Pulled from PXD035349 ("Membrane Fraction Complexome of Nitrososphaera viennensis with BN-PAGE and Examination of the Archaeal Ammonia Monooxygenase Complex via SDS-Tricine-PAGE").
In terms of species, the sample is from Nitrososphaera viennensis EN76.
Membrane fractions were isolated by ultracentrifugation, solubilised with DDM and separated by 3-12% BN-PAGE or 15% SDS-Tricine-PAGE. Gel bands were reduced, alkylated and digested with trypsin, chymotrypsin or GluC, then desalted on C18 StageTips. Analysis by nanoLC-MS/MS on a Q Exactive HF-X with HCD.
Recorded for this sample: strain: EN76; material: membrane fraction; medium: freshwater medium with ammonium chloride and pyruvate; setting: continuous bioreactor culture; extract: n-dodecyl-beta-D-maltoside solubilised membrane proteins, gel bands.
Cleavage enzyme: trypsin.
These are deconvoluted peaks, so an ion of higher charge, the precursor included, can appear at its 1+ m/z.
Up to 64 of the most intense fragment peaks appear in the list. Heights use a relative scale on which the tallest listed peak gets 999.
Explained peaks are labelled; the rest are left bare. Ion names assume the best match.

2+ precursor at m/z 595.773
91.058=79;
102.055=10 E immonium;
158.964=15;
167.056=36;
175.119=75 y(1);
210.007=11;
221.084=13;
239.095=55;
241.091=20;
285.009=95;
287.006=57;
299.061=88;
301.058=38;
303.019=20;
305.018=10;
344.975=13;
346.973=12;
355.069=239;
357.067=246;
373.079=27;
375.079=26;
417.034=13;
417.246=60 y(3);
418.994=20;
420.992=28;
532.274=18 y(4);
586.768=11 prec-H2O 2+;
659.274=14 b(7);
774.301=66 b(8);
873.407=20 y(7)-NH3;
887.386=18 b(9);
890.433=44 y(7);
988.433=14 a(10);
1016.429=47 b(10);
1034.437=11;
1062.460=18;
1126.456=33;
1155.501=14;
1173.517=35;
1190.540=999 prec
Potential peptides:
* GGGESRDDIER (90%)
Modifications: none | Backbone bonds with an ion: 5 of 10 | Protein match: Putative ammonia monooxygenase-associated protein (amoX, A0A060HKG4) | Residues: 19-29 | Organism: Nitrososphaera viennensis | Measured neutral mass: 1189.531 Da | Termini: one end was not made by the enzyme | Order taken from the database: G1-E4, S5-D7